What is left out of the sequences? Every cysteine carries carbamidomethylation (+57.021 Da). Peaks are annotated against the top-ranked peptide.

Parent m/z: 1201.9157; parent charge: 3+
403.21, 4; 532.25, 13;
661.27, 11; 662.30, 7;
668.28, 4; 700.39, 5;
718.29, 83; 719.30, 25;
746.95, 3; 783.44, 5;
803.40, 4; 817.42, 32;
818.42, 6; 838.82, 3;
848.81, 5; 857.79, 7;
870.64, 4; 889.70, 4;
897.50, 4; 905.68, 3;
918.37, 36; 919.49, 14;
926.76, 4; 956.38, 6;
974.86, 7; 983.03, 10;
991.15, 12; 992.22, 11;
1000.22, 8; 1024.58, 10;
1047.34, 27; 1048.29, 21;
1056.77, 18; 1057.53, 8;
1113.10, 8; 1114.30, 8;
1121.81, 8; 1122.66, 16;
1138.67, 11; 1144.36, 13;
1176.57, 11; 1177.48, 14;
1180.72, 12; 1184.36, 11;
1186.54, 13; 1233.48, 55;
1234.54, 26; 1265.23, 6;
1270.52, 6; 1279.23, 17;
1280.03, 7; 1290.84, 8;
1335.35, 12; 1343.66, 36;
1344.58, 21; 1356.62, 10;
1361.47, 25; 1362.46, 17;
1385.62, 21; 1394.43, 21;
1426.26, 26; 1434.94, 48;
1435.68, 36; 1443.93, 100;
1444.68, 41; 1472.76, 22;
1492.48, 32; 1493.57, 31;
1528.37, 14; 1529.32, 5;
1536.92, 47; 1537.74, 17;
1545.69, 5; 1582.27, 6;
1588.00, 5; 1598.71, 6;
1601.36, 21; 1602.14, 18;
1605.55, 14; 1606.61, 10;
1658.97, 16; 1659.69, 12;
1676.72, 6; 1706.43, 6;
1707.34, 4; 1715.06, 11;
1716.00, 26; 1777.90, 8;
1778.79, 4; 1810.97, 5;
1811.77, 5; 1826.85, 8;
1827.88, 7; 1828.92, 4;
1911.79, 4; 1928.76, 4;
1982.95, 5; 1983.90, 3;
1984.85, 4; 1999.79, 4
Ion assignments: 403.21 is y3 +DIR, 532.25 is y4 +E, 661.27 is y5 +E, 718.29 is y6 +G, 817.42 is y7 +V, 918.37 is y8 +T, 1047.34 is y9 +E, 1176.57 is y10 +E, 1233.48 is y11 +G, 1361.47 is y12 +Q, 1492.48 is y13 +M, 746.95 is y13++, 1605.55 is y14 +L, 803.40 is y14++, 1676.72 is y15 +A, 838.82 is y15++, 1777.90 is y16 +T, 1290.84 is y23++, 668.28 is b5, 783.44 is b6 +D, 1024.58 is b8 +K(me)V, 1138.67 is b9 +N, 1356.62 is b11 +AF, 1598.71 is b13 +NQ, 1826.85 is b15 +DI, 1000.22 is b17++ +TA, 1056.77 is b18++ +L, 1121.81 is b19++ +M, 1186.54 is b20++ +Q, 1279.23 is b22++ +GE, 1343.66 is b23++ +E, 1394.43 is b24++ +T, 1443.93 is b25++ +V, 1536.92 is b27++ +GE, 1601.36 is b28++ +E, 1658.97 is b29++ +D, 1715.06 is b30++ +I, 700.39 is y6-H2O, 1659.69 is y15-NH3, 991.15 is b17-H2O++, 1113.10 is b19-H2O++, 1434.94 is b25-H2O++, 1706.43 is b30-H2O++, 897.50 is a7, 1177.48 is b20-NH3++ or b20-H2O++, 1385.62 is b24-NH3++ or b24-H2O++, 719.30 is y6 iso1, 818.42 is y7 iso1, 919.49 is y8 iso1, 1048.29 is y9 iso1, 1234.54 is y11 iso1, 1362.46 is y12 iso1, 1493.57 is y13 iso1, 1606.61 is y14 iso1, 1778.79 is y16 iso1, 1827.88 is b15 iso1
Call: M(ox)FFLIDK(me)VNAFNQDITALMQGEETVGEEDIR 0.75 or M(ox)FFLID(me)KVNAFNQDITALMQGEETVGEEDIR 0.10 or other 0.15
Positional isomers that this scan does not fully resolve.
Source protein: Interferon-induced GTP-binding protein Mx1 (MX1, P20591); Residues: 372-402; Protein's organism: Homo sapiens; Neutral mass: 3602.725 Da

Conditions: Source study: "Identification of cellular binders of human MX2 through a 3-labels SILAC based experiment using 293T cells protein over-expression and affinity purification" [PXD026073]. In terms of species, the sample is from Homo sapiens. The study searches for cellular proteins that bind the interferon-induced antiviral protein MX2 in human 293T cells. Tagged MX2, MX1, the MX2 R11-13A mutant, GFP or GFP fused to the MX2 amino-terminal domain, or empty vector were over-expressed in cells labelled by 3-plex SILAC, affinity purified, pooled and compared by binding protein ratios. Conditions of this sample: strain: 293T; material: cell lysate; extract: streptavidin affinity purification. The digest was prepared with trypsin. Mass spectrometer: LTQ Orbitrap Velos. Fragment tolerance: 0.5 m/z.